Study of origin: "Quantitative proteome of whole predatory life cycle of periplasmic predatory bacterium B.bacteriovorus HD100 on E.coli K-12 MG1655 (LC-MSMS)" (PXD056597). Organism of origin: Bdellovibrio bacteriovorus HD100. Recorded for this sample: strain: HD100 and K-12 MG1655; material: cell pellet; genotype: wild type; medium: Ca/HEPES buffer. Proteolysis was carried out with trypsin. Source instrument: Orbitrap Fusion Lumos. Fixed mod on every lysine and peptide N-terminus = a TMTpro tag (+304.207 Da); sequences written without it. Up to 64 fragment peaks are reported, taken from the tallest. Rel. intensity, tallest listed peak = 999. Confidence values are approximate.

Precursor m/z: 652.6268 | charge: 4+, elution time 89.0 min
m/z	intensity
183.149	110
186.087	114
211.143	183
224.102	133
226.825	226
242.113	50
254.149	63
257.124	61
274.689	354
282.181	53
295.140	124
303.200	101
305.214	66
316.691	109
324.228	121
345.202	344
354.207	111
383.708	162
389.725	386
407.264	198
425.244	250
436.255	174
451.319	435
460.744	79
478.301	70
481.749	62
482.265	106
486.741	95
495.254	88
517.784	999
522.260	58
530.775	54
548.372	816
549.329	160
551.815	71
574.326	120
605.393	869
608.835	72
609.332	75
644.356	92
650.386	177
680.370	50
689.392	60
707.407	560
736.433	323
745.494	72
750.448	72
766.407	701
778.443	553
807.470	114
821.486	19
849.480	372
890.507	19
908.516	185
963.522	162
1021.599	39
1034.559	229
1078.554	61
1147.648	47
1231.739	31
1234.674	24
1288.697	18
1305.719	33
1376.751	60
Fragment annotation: 183.149 int. PL-CO, 186.087 int. AN, 211.143 int. PL, 257.124 int. AAN, 274.689 y2(2+), 282.181 int. APL, 303.200 y3(2+), 305.214 cleaved tag, 324.228 int. PLI, 436.255 b1, 451.319 y1, 548.372 y2, 605.393 y3, 650.386 b3, 689.392 b4-H2O, 707.407 b4, 736.433 y4, 750.448 a5, 778.443 b5, 807.470 y5, 821.486 a6, 849.480 b6, 890.507 y6-H2O, 908.516 y6, 963.522 b7, 1021.599 y7, 1034.559 b8, 1147.648 b9, 1231.739 y9, 1234.674 b10, 1288.697 b11-NH3, 1305.719 b11, 1376.751 b12
Sequences that fit:
* MLTGAANAISAAPLITAMGPK (99%)
Mods: only the fixed ones
Theoretical neutral mass: 2606.4785 Da
Taxon: Bdellovibrio bacteriovorus
Measured neutral mass: 2606.478 Da
Order not shown by the fragments: L2-T3, P13-L14